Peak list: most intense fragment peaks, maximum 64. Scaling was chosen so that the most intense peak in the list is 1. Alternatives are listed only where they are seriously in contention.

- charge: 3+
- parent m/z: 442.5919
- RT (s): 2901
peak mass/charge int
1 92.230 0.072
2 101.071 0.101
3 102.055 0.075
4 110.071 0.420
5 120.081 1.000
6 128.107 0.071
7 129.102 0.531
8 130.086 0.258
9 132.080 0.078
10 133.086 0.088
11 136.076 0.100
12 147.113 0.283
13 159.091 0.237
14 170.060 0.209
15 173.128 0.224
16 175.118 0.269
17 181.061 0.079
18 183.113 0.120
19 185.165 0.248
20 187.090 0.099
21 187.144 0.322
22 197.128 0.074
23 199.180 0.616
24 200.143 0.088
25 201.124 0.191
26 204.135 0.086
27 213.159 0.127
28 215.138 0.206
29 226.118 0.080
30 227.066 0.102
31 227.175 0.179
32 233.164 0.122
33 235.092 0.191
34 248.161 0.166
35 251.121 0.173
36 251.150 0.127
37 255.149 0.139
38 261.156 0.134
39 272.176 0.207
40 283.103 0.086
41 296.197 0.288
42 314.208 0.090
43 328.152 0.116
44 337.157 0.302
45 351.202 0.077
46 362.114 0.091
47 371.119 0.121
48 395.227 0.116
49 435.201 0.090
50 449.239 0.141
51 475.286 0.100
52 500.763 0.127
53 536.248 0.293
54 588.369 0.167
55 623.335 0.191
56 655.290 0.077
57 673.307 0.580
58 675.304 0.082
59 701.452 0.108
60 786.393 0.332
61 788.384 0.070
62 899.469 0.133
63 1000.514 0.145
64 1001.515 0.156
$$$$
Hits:
1) ILVTLLHTMER (confidence 99%)
Calculated monoisotopic mass: 1324.7537 Da
Precursor error: +0.1 ppm
Bond coverage: 8 of 10
Protein's organism: Canis lupus
What each peak is: immonium E 102.055, immonium H 110.071, y1 175.118, a2 199.180, b2 227.175, internal-LVT-18 296.197, internal-LVT 314.208, y5-18(2+) 328.152, y5(2+) 337.157, y3 435.201, y8(2+) 500.763, y4 536.248, y5-18 655.290, y5 673.307, y6 786.393, y7 899.469, y8 1000.514, y8 13C 1001.515

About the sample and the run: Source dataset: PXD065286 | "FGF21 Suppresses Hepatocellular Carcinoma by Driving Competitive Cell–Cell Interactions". The sample derives from Canis lupus familiaris. The sample: strain: MDCK; material: cells; genotype: FLAG-tagged ASK1 stable expression with tetracycline-inducible Scrib shRNA; extract: biotin switch, anti-FLAG immunoprecipitation of ASK1, trypsin digest. The digesting enzyme was trypsin. Data acquired on Q Exactive.